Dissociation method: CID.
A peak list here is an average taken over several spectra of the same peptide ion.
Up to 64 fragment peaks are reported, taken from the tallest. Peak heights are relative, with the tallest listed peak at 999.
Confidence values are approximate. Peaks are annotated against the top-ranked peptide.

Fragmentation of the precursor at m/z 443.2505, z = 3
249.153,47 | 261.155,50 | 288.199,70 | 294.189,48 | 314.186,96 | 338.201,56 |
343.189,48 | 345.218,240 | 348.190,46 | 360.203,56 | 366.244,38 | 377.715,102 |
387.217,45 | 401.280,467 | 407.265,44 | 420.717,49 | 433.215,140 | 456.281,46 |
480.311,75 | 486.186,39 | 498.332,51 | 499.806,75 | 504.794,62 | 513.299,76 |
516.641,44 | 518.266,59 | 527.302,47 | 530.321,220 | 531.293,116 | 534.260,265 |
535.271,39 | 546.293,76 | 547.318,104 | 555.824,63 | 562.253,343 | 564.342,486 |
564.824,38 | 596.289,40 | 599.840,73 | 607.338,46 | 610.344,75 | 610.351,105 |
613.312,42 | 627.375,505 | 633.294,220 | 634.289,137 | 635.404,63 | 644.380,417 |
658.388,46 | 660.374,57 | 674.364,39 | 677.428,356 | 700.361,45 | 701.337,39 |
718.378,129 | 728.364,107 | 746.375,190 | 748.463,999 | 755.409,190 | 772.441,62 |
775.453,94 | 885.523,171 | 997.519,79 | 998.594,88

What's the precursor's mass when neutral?
First m/z − 1.00728, then × 3: 1326.730 Da.

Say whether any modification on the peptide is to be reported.
None.

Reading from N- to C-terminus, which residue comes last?
R, arginine.

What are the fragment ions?
y2 +LR = 288.199 | y3 +L = 401.280 | y4 +Y = 564.342 | y5 +L = 677.428 | y6 +A = 748.463 | y7 +H = 885.523 | y8 +L = 998.594 | y8++ = 499.806 | y10++ +AE = 599.840 | y4-NH3 = 547.318 | b5-H2O = 562.253 | b6-H2O = 633.294 | b7-H2O = 746.375 | internal-ALY = 348.190 | b6-H2O M+1 = 634.289

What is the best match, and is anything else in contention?
EAELHALYLLR - 0.99

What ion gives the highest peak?
The signal at m/z 748.463 corresponds to y6, namely the last 6 residues (ALYLLR), charge 1+.